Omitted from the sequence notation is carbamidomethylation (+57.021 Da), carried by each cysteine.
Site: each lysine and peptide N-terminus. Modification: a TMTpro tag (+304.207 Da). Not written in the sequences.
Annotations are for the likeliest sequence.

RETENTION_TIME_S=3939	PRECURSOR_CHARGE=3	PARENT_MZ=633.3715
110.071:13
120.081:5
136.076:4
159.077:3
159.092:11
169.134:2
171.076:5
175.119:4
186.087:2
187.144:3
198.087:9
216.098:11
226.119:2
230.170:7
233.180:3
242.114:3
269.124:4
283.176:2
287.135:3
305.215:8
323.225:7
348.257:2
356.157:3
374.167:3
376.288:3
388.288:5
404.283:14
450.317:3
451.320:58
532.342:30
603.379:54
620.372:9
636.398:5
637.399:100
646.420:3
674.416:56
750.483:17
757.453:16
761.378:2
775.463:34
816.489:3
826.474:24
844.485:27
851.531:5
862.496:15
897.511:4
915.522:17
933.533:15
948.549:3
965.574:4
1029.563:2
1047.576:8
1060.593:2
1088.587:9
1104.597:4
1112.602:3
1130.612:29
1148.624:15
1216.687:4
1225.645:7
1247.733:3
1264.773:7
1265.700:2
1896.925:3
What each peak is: y1 +K at 451.320, y2 +W at 637.399, y3 +L at 750.483, y4 +T at 851.531, y5 +N at 965.574, b1 +V at 404.283, b2 +Q at 532.342, b3 +A at 603.379, b4 +A at 674.416, b5 +T at 775.463, b6 +S at 862.496, b7 +A at 933.533, b8 +N at 1047.576, b9 +T at 1148.624, y2-NH3 at 620.372, y5-NH3 at 948.549, b5-H2O at 757.453, b6-H2O at 844.485, b7-H2O at 915.522, b8-H2O at 1029.563, b9-H2O at 1130.612, a1 at 376.288, a4 at 646.420, int. SA at 159.077, int. AN at 186.087, int. NT-H2O at 198.087, int. NT at 216.098, int. ANT-H2O at 269.124, int. ANT at 287.135, int. TSAN at 374.167, immonium W at 159.092, tag ion at 305.215
Candidate: VQAATSANTLWK
Probability correct: 99%
Modifications: only the fixed ones | Chemical formula: C73[13C]14H142N18[15N]4O24 | Calculated mass: 1897.0918 Da | Share of listed intensity explained: 79% | Cleavages seen: 11 of 11 | Protein: ArfGAP with SH3 domain, ankyrin repeat and PH domain 2 (Asap2, A0A8I6GLF1) | Measured neutral mass: 1897.093 Da | Order taken from the database: none

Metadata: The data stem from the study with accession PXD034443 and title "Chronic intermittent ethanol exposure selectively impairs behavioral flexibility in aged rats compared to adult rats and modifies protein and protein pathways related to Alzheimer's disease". Biological source: Rattus norvegicus. The sample: material: hippocampus; time: young adult (8 weeks old at start); tmt mix: ethanol gavage and water gavage rats; fraction: 14. The protease here was trypsin. Tandem mass spectra were obtained on Q Exactive HF.